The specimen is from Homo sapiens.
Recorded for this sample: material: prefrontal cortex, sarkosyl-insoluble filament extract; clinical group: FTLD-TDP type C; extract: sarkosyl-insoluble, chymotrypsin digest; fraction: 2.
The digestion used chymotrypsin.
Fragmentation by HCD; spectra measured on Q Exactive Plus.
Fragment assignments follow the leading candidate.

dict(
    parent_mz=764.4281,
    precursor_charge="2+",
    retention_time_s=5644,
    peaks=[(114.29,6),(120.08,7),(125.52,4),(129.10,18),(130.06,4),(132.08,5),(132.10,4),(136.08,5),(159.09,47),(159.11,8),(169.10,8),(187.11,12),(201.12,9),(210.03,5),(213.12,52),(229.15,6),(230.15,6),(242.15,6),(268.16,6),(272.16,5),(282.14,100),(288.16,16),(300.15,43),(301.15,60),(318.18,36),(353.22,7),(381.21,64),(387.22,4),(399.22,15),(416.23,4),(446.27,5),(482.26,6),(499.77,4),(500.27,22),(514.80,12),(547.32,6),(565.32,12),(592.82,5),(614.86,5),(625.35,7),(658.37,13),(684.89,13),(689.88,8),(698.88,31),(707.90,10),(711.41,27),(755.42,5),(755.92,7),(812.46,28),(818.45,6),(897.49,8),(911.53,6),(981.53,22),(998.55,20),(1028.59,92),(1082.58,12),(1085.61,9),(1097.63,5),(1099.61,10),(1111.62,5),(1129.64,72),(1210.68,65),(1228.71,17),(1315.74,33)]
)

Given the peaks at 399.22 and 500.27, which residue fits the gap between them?
The gap equals 101.05 and corresponds to threonine (T), which has a residue mass of 101.05.

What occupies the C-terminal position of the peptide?
The residue is leucine or isoleucine (L/I).

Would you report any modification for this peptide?
The answer is yes: acetylation on the N-terminus.

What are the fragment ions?
132.10 y1
318.18 y2
446.27 y3
547.32 y4
818.45 y6
1028.59 y8
514.80 y8++
1129.64 y9
565.32 y9++
1228.71 y10
614.86 y10++
1315.74 y11
658.37 y11++
707.90 y12++
213.12 b2
300.15 b3
399.22 b4
500.27 b5
981.53 b9
1082.58 b10
1210.68 b11
698.88 b12++
1111.62 y9-H2O
282.14 b3-H2O
381.21 b4-H2O
482.26 b5-H2O
689.88 b12-H2O++
272.16 a3
755.42 precursor-H2O++
755.92 precursor-NH3++
159.11 int VS-CO
169.10 int VS-H2O
187.11 int VS
201.12 int VT
230.15 int TK
288.16 int SVT
387.22 int VSVT
416.23 int TKW
711.41 int PIRDTK
159.09 immonium W

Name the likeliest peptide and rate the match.
[+42.0106]-AVSVTPIRDTKWL
Confidence in the match: 99%
Not ruled out: none